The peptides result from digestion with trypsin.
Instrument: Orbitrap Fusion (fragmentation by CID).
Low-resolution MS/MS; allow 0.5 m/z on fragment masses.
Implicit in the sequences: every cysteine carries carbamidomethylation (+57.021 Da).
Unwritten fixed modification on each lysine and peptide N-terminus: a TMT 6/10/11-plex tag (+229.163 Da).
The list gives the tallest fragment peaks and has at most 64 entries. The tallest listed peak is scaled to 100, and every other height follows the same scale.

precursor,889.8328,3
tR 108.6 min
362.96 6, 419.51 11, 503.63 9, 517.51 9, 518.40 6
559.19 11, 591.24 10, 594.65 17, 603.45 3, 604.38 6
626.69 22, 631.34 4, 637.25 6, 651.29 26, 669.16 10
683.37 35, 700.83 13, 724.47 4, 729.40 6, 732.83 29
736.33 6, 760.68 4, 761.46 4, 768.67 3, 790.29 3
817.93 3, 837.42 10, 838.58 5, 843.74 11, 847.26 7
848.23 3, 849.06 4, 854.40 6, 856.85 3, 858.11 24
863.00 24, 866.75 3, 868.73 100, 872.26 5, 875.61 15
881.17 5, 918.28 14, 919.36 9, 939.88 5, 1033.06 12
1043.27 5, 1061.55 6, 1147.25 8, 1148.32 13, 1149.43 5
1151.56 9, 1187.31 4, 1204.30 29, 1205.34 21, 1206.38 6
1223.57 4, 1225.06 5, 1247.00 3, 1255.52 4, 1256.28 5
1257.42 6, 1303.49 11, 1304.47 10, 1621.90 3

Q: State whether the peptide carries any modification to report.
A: Yes, the peptide bears oxidation on M6.

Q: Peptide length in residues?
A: 20 amino acid residues.

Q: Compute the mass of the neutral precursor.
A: Take the m/z, subtract 1.00728, multiply what remains by 3, and you get 2666.477 Da.

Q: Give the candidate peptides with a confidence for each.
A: HKIPVM[Oxidation]ALVGNDAGWTQISR (confidence 99%)

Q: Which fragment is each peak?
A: 790.29 is y6 | 847.26 is y7 +G | 918.28 is y8 +A | 1204.30 is y11 +GND | 1303.49 is y12 +V | 1151.56 is y19 2+ | 837.42 is b3 +HKI | 419.51 is b3 2+ | 591.24 is b6 2+ +PVM[Oxidation] | 683.37 is b8 2+ +AL | 732.83 is b9 2+ +V | 875.61 is b12 2+ +GND | 939.88 is b14 2+ +AG | 1247.00 is b19 2+ | 1223.57 is a7 | 517.51 is b5 2+ or y9 2+ | 626.69 is b7 2+ or b14 3+ | 1147.25 is b17 2+ or y10 | 838.58 is b3 isotope | 848.23 is y7 isotope | 919.36 is y8 isotope | 1205.34 is y11 isotope | 1304.47 is y12 isotope

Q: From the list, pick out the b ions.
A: b3, b6, b8, b9, b12, b14 and b19.